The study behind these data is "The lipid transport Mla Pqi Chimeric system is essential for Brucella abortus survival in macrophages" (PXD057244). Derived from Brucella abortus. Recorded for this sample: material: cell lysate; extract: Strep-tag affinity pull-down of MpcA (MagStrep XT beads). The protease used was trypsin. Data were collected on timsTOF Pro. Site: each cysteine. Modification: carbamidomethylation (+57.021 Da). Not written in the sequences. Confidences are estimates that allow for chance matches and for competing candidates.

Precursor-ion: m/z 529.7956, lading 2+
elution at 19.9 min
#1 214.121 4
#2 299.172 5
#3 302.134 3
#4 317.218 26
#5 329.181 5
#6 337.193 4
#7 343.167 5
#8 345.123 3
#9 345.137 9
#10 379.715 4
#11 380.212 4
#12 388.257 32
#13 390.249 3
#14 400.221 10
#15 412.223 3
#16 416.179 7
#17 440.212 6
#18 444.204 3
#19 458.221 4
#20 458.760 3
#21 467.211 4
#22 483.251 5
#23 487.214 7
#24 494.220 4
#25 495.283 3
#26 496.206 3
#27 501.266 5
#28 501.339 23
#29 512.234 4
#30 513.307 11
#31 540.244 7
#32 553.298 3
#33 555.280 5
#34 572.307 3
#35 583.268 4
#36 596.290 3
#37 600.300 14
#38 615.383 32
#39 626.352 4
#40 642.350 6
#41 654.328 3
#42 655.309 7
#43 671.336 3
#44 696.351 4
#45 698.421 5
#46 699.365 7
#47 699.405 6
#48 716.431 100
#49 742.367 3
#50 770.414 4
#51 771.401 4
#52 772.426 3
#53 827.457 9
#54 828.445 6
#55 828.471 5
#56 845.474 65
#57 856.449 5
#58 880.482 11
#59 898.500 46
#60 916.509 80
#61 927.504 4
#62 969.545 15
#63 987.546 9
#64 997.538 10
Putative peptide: AAAETNIALGK
Estimated confidence: very strong
Mods: none; Molecular formula: C45H79N13O16; Calculated monoisotopic mass: 1057.5768 Da; Precursor error: -0.1 ppm; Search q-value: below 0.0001; Residues whose order the peaks leave open: L9-K11
Peak assignments: 716.431 -> y7 | 916.509 -> y9 | 845.474 -> y8 | 898.500 -> y9-H2O | 615.383 -> y6 | 388.257 -> y4 | 317.218 -> y3 | 501.339 -> y5 | 969.545 -> y10-H2O | 400.221 -> internal-TNIA | 987.546 -> y10 | 827.457 -> y8-H2O | 540.244 -> b6-H2O | 416.179 -> internal-AETN | 828.445 -> y8-NH3 | 699.405 -> y7-NH3 | 329.181 -> internal-TNI | 299.172 -> internal-NIA | 698.421 -> y7-H2O | 458.221 -> internal-ETNI | 214.121 -> b3 | 302.134 -> internal-AET | 742.367 -> b8 | 458.760 -> y9(2+) | 671.336 -> b7